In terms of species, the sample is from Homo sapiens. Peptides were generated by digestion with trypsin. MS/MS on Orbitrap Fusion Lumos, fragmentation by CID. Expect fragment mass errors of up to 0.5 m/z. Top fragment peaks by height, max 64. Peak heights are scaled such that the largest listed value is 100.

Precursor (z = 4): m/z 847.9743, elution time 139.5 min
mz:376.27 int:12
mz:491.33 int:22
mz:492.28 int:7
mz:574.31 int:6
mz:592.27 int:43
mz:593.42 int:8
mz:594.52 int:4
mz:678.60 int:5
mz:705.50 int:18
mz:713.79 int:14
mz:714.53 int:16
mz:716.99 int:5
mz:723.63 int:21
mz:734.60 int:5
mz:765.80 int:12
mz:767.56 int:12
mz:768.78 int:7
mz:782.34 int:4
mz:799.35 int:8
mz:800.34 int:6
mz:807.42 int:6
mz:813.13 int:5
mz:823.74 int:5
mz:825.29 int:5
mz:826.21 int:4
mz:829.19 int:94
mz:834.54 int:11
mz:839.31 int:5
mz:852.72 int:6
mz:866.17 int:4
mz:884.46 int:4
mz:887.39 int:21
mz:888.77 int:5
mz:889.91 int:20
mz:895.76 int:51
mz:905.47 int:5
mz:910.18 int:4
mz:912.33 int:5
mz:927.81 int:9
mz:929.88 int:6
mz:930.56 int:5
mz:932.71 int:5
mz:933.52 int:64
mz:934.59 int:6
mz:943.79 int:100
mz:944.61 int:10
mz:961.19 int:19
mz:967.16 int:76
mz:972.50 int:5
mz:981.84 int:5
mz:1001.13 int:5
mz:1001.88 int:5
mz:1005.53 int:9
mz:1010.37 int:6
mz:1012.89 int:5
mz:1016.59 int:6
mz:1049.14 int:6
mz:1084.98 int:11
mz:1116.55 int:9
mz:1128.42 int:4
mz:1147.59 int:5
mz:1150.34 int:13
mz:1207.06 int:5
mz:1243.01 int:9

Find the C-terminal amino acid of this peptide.
Lysine, symbol K.

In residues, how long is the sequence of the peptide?
25 amino acid residues.

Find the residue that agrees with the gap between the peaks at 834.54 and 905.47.
Spacing 70.93 -> alanine (A), residue mass 71.04.

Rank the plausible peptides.
(tmt)-DAVLLVFANK(tmt)QDLPNAMNAAEITDK(tmt) [secure, 99%]

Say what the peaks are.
[(376.27, "y1"), (491.33, "y2"), (492.28, "y2 13C"), (574.31, "y3-18"), (592.27, "y3"), (593.42, "y3 13C"), (705.50, "y4"), (765.80, "b10^2+"), (834.54, "y5"), (887.39, "b12^2+ or y6-18"), (905.47, "y6"), (930.56, "y15^2+"), (943.79, "b13^2+"), (1049.14, "b15^2+"), (1084.98, "b16^2+"), (1150.34, "b17^2+"), (1243.01, "b19^2+")]